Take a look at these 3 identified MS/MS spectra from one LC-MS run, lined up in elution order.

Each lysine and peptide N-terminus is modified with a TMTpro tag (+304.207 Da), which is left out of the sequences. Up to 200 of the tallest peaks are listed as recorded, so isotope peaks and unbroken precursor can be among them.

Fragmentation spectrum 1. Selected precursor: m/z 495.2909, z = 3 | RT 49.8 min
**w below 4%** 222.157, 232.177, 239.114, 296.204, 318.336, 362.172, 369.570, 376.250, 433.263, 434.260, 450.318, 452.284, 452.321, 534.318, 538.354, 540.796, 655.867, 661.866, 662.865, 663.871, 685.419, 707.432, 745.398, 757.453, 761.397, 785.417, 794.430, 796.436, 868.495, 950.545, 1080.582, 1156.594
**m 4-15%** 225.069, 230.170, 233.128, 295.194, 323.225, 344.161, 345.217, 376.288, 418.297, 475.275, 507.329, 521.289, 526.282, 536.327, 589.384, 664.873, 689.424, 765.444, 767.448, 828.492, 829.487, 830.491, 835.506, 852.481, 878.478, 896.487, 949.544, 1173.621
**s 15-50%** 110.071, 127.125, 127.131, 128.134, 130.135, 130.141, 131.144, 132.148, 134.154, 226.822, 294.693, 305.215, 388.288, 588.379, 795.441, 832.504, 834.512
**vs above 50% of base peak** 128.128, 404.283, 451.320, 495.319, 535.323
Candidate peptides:
* VMPYTHK | near certain
Precursor error: -0.4 ppm | Intensity explained: 73%
Fragment annotation: 110.071 (immonium H) | 127.125 (reporter) | 127.131 (reporter) | 128.128 (reporter) | 128.134 (reporter) | 130.135 (reporter) | 130.141 (reporter) | 131.144 (reporter) | 132.148 (reporter) | 134.154 (reporter) | 239.114 (TH internal) | 294.693 (y2(2+)) | 295.194 (y2(2+) iso1) | 305.215 (whole tag) | 344.161 (PYT-18 internal) | 345.217 (y3(2+)) | 362.172 (PYT internal) | 376.288 (a1) | 404.283 (b1) | 451.320 (y1) | 452.321 (y1 iso1) | 475.275 (y5(2+)) | 507.329 (a2) | 535.323 (b2) | 536.327 (b2 iso1) | 540.796 (y6(2+)) | 588.379 (y2) | 589.384 (y2 iso1) | 689.424 (y3) | 767.448 (a4) | 795.441 (b4) | 852.481 (y4) | 868.495 (a5) | 878.478 (b5-18) | 896.487 (b5) | 949.544 (y5) | 950.545 (y5 iso1) | 1080.582 (y6)

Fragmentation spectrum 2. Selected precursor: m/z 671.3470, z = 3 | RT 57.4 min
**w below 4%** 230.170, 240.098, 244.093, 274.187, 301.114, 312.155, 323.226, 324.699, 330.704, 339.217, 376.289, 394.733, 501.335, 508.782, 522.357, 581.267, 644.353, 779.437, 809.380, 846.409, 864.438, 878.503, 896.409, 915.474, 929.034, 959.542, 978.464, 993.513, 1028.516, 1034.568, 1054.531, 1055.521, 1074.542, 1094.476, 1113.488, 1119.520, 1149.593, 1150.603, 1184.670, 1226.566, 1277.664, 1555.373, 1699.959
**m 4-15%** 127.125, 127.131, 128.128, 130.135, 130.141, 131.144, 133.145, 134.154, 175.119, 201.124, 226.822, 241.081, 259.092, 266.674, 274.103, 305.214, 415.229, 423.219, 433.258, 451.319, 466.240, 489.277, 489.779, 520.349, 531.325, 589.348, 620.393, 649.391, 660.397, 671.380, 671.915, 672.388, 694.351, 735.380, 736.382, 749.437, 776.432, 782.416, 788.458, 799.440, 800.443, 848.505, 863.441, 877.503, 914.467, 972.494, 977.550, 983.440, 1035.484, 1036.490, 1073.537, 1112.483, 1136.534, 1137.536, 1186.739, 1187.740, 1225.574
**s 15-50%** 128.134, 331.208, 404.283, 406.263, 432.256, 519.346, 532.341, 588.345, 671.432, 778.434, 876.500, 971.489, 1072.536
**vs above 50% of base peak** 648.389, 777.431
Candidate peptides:
* TLEEVTGDQM(+15.99)GVTGVR | near certain
Precursor error: -1.2 ppm | Intensity explained: 76%
Fragment annotation: 127.125 (reporter) | 127.131 (reporter) | 128.128 (reporter) | 128.134 (reporter) | 130.135 (reporter) | 130.141 (reporter) | 131.144 (reporter) | 133.145 (reporter) | 134.154 (reporter) | 175.119 (y1) | 201.124 (VT internal) | 241.081 (EE-18 internal) | 244.093 (DQ internal) | 259.092 (EE internal) | 274.103 (TGD internal) | 274.187 (y2) | 301.114 (GDQ internal) | 305.214 (whole tag) | 331.208 (y3) | 406.263 (b1) | 415.229 (y4-17) | 423.219 (y8-18(2+)) | 432.256 (y4) | 433.258 (y4 iso1) | 501.335 (b2-18) | 519.346 (b2) | 520.349 (b2 iso1) | 531.325 (y5) | 588.345 (y6) | 589.348 (y6 iso1) | 620.393 (a3) | 648.389 (b3) | 649.391 (b3 iso1) | 671.380 (y7-64) | 672.388 (y7-64 iso1) | 735.380 (y7) | 736.382 (y7 iso1) | 749.437 (a4) | 777.431 (b4) | 778.434 (b4 iso1) | 779.437 (b4 iso2) | 799.440 (y8-64) | 800.443 (y8-64 iso1) | 846.409 (y8-17) | 848.505 (a5) | 863.441 (y8) | 864.438 (y8 iso1) | 876.500 (b5) | 877.503 (b5 iso1) | 878.503 (b5 iso2) | 914.467 (y9-64) | 915.474 (y9-64 iso1) | 959.542 (b6-18) | 971.489 (y10-64) | 972.494 (y10-64 iso1) | 977.550 (b6) | 978.464 (y9) | 1034.568 (b7) | 1035.484 (y10) | 1036.490 (y10 iso1) | 1072.536 (y11-64) | 1073.537 (y11-64 iso1) | 1074.542 (y11-64 iso2) | 1136.534 (y11) | 1137.536 (y11 iso1) | 1149.593 (b8) | 1150.603 (b8 iso1) | 1277.664 (b9)

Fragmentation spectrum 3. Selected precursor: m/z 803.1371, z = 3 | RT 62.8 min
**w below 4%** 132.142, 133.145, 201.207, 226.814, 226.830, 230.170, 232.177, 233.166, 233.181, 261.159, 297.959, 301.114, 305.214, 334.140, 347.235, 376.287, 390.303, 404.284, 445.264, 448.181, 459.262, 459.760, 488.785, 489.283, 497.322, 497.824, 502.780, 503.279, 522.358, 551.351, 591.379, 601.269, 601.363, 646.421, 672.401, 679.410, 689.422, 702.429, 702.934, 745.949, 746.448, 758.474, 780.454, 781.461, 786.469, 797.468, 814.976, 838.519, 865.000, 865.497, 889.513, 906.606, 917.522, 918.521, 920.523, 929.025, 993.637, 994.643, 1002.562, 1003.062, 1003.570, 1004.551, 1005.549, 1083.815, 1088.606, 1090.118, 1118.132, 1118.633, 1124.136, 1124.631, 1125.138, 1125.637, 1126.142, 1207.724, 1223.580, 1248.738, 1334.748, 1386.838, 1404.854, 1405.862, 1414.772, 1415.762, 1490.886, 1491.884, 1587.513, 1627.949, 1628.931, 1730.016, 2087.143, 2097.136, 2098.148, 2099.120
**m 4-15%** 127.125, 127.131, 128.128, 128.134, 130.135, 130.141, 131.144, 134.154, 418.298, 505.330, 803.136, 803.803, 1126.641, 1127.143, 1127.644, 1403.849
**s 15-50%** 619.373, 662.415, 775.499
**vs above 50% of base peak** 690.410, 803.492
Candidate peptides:
* VFQTHSPVVDSISVKR | very likely
Precursor error: +0.6 ppm | Intensity explained: 28%
Fragment annotation: 127.125 (reporter) | 127.131 (reporter) | 128.128 (reporter) | 128.134 (reporter) | 130.135 (reporter) | 130.141 (reporter) | 131.144 (reporter) | 132.142 (reporter) | 133.145 (reporter) | 134.154 (reporter) | 305.214 (whole tag) | 376.287 (a1) | 404.284 (b1) | 459.262 (b5(2+)) | 459.760 (b5(2+) iso1) | 497.322 (y6(2+)) | 497.824 (y6(2+) iso1) | 502.780 (b6(2+)) | 503.279 (b6(2+) iso1) | 551.351 (b2) | 679.410 (b3) | 702.429 (y10(2+)) | 702.934 (y10(2+) iso1) | 745.949 (y11(2+)) | 746.448 (y11(2+) iso1) | 780.454 (b4) | 781.461 (b4 iso1) | 797.468 (prec-17(3+)) | 803.136 (prec(3+)) | 865.000 (y13(2+)) | 865.497 (y13(2+) iso1) | 906.606 (y5) | 917.522 (b5) | 918.521 (b5 iso1) | 920.523 (y14-17(2+)) | 929.025 (y14(2+)) | 993.637 (y6) | 994.643 (y6 iso1) | 1002.562 (y15(2+)) | 1003.062 (y15(2+) iso1) | 1003.570 (y15(2+) iso2) | 1004.551 (b6) | 1005.549 (b6 iso1) | 1207.724 (y8) | 1386.838 (y10-17) | 1403.849 (y10) | 1404.854 (y10 iso1) | 1405.862 (y10 iso2) | 1414.772 (b10) | 1490.886 (y11) | 1491.884 (y11 iso1) | 1627.949 (y12)

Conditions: Proteolytic enzyme: trypsin. Data acquired on Orbitrap Fusion Lumos.